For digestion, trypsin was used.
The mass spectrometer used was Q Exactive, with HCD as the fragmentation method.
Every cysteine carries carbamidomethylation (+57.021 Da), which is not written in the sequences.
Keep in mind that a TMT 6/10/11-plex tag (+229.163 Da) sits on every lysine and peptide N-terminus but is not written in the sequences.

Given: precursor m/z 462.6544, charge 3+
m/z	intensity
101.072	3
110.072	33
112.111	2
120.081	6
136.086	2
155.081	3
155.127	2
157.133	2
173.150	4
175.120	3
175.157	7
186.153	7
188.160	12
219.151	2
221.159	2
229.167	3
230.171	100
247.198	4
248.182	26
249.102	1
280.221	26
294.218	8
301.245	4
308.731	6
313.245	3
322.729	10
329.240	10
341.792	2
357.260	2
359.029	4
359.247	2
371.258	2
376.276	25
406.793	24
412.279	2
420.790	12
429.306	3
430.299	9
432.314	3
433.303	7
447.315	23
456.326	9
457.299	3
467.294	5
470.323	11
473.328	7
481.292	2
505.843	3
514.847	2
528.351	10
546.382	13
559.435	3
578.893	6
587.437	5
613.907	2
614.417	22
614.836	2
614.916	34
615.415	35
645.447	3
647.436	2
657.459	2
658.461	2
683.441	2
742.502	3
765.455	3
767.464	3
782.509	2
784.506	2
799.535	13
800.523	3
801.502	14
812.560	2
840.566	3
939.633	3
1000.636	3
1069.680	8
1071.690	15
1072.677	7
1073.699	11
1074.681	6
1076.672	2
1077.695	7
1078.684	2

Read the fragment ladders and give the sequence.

The precursor has m/z 462.6544 and charge 3+, which gives a neutral mass of 1384.941 Da.

y ladder as read from the C-terminus, with water plus a proton (19.018) as the base:
y1 376.276: +357.258 = K(+229.16)
y2 447.315: +71.039 = A
y3 546.382: +99.067 = V
y4 645.447: +99.065 = V
y5 742.502: +97.055 = P
y6 799.535: +57.033 = G
From the final y ion to the whole peptide (MH+): 586.41 = K(+229.16) with the terminal +229.16

Series: b; read from: N-terminus; start: a proton (1.007):
b1 587.437: +586.430 = K(+229.16) with the terminal +229.16
b 840.566: +253.129 = residues not identified by this step
b 939.633: +99.067 = V
Gap from the last b ion to MH+ - H2O: 428.31 = perhaps A + K(+229.16) (order unknown)

The match is the peptide KGPVVAK. Its calculated mass is 1384.937 Da.

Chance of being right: 0.99
Fragment matches:
m/z 230.171: cleaved tag
m/z 294.218: b1++
m/z 322.729: b2++
m/z 359.247: y1-NH3
m/z 371.258: b3++
m/z 376.276: y1
m/z 412.279: b4-NH3++
m/z 420.790: b4++
m/z 429.306: y2-H2O
m/z 447.315: y2
m/z 470.323: b5++
m/z 505.843: b6++
m/z 546.382: y3
m/z 559.435: a1
m/z 587.437: b1
m/z 645.447: y4
m/z 742.502: y5
m/z 782.509: y6-NH3
m/z 799.535: y6
m/z 840.566: b4
m/z 939.633: b5